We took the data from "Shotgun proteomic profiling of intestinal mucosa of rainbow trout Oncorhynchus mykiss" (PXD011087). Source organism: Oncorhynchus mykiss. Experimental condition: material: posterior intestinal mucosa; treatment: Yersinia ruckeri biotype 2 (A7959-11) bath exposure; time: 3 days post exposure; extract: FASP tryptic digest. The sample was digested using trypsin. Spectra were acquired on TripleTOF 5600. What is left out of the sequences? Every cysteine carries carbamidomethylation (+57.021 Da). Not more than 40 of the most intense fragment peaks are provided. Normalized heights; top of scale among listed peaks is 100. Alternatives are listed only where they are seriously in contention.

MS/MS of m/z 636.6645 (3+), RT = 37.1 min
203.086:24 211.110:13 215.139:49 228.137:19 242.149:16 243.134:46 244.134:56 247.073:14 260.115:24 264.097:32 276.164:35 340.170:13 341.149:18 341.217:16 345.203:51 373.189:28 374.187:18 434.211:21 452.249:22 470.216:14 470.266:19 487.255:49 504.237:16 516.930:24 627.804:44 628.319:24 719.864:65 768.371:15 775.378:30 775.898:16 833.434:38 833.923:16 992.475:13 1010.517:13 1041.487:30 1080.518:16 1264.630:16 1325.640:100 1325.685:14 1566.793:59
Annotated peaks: 487.26: y4+, 244.13: y4++, 1041.49: y9+, 627.80: y11++ +GR, 1325.64: y12+ +A, 719.86: y13++ +I, 1566.79: y14+ +Q, 833.43: y15++ +V, 243.13: b2+ +EL, 470.27: b4+ +VQ, 470.22: y4-NH3+, 775.38: y14-NH3++, 452.25: b4-H2O+, 215.14: a2+, 228.14: internal VQ, 242.15: internal QI, 341.15: internal PNE, 341.22: internal LVQ
Rank 1: ELVQIAGRPQEEAPNEK (fairly confident, 90%)
Modified residues: none | Chemical formula: C81H134N24O29 | Calculated monoisotopic mass: 1906.9749 Da | Cleavages seen: 7 of 16 | Residues whose order the peaks leave open: E1-L2, G7-R8, P9-A13, P14-K17